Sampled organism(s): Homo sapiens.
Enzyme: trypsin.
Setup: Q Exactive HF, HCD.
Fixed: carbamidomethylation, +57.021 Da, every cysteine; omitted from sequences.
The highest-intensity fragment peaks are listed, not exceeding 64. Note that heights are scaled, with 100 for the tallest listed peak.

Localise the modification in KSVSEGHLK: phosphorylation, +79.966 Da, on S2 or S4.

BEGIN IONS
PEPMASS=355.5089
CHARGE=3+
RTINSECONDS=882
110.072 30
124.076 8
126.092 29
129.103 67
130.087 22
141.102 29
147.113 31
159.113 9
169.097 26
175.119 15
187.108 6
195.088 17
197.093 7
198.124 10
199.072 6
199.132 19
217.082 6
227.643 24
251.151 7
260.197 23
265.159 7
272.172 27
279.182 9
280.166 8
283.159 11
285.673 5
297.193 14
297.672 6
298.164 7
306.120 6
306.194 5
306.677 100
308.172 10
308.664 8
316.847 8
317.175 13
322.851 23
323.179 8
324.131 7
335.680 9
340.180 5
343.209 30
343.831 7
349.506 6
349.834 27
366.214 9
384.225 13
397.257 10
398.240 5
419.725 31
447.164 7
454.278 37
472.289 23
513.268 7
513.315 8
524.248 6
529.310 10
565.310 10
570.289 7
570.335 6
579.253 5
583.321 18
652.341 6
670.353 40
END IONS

Putting the modification on S2 matches y6^2+ at 335.680 and y6 at 670.353; putting it on S4 does not. The modification lies on S2, hence KS(+79.97)VSEGHLK.

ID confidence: confident, 99%
Peak identities: 110.072 (imm H) | 129.103 (y1-H2O) | 130.087 (y1-NH3) | 147.113 (y1) | 159.113 (internal VS-CO) | 169.097 (internal VS-H2O) | 187.108 (internal VS) | 195.088 (internal GH) | 198.124 (b2-H3PO4) | 199.072 (internal SE-H2O) | 199.132 (y3^2+) | 217.082 (internal SE) | 227.643 (y4^2+) | 251.151 (internal HL) | 260.197 (y2) | 283.159 (y5-H2O^2+) | 297.193 (b3-H3PO4) | 306.120 (internal EGH-H2O) | 308.172 (internal GHL) | 322.851 (parent-H3PO4^3+) | 324.131 (internal EGH) | 335.680 (y6^2+) | 349.506 (parent-H2O^3+) | 349.834 (parent-NH3^3+) | 384.225 (b4-H3PO4) | 397.257 (y3) | 419.725 (y8-H3PO4^2+) | 454.278 (y4) | 513.268 (b5-H3PO4) | 565.310 (y5-H2O) | 570.289 (b6-H3PO4) | 583.321 (y5) | 652.341 (y6-H2O) | 670.353 (y6)